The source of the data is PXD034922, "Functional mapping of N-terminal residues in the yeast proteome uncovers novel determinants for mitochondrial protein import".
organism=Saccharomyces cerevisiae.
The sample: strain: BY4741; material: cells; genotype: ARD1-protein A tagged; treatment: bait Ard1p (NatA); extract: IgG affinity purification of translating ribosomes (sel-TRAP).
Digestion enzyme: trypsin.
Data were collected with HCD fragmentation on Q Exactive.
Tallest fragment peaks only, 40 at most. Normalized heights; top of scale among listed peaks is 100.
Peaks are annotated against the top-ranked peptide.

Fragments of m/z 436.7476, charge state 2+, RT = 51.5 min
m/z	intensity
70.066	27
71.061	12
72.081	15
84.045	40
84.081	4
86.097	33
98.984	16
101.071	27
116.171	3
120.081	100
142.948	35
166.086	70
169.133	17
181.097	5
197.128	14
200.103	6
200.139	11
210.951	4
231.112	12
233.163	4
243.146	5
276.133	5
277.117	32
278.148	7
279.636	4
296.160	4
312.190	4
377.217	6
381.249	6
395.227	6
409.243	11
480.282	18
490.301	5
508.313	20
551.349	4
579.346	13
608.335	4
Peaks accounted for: 166.09 = y(1) | 197.13 = b(2) | 395.23 = b(4) | 508.31 = b(5) | 579.35 = b(6) | 276.13 = y(2)-H2O | 277.12 = y(2)-NH3 | 377.22 = b(4)-H2O | 490.30 = b(5)-H2O | 169.13 = a(2) | 200.10 = int. AQ | 278.15 = int. PPT-H2O | 296.16 = int. PPT | 312.19 = int. PTI | 409.24 = int. PPTI | 480.28 = int. PPTIA | 70.07 = imm. P | 72.08 = imm. V | 84.05 = imm. Q-NH3 | 86.10 = imm. L/I | 101.07 = imm. Q | 120.08 = imm. F
Putative peptide: VPPTIAQF
Est. probability: 98%
Modifications: none | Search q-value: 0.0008 | Observed mass: 871.481 Da | Cleavage: one end was not made by the enzyme